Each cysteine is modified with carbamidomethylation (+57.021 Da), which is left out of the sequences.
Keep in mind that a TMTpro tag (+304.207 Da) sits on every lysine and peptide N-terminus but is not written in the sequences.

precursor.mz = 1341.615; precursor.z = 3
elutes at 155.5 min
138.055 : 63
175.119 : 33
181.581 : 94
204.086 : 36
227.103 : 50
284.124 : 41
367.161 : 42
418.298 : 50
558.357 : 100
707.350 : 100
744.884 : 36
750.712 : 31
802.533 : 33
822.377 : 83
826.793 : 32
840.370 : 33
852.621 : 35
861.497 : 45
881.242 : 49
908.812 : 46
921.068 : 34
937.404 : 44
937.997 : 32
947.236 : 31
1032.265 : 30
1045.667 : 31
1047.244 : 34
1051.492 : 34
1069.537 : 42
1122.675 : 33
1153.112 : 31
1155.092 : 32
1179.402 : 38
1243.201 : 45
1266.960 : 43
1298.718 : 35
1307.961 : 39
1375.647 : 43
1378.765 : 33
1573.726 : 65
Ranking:
* LAS(+79.97)PSGS(+79.97)TSSGLEVVAPEGTSAPGGGPGTLDDSATICR | 10%
* LAS(+79.97)PS(+79.97)GSTSSGLEVVAPEGTSAPGGGPGTLDDSATICR | 10%
* LAS(+79.97)PSGSTSS(+79.97)GLEVVAPEGTSAPGGGPGTLDDSATICR | 10%
* LAS(+79.97)PSGSTSSGLEVVAPEGTS(+79.97)APGGGPGTLDDSATICR | 10%
Neutral mass: 4021.823 Da
Fragment matches (top candidate):
138.055 : 63 (?)
175.119 : 33 (y1)
181.581 : 94 (?)
204.086 : 36 (?)
227.103 : 50 (?)
284.124 : 41 (PEG internal)
367.161 : 42 (?)
418.298 : 50 (b1)
558.357 : 100 (b3-H3PO4)
707.350 : 100 (y6)
744.884 : 36 (?)
750.712 : 31 (?)
802.533 : 33 (?)
822.377 : 83 (y7)
826.793 : 32 (?)
840.370 : 33 (?)
852.621 : 35 (?)
861.497 : 45 (?)
881.242 : 49 (?)
908.812 : 46 (?)
921.068 : 34 (?)
937.404 : 44 (y8)
937.997 : 32 (?)
947.236 : 31 (?)
1032.265 : 30 (?)
1045.667 : 31 (?)
1047.244 : 34 (?)
1051.492 : 34 (?)
1069.537 : 42 (?)
1122.675 : 33 (?)
1153.112 : 31 (?)
1155.092 : 32 (?)
1179.402 : 38 (?)
1243.201 : 45 (?)
1266.960 : 43 (?)
1298.718 : 35 (?)
1307.961 : 39 (?)
1375.647 : 43 (?)
1378.765 : 33 (?)
1573.726 : 65 (y16)

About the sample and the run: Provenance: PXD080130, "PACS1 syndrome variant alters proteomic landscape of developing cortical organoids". The sample derives from Homo sapiens. Conditions of this sample: material: cortical organoids. The peptides result from digestion with trypsin. Peptides were fragmented with HCD and the spectra were recorded on Orbitrap Fusion Lumos.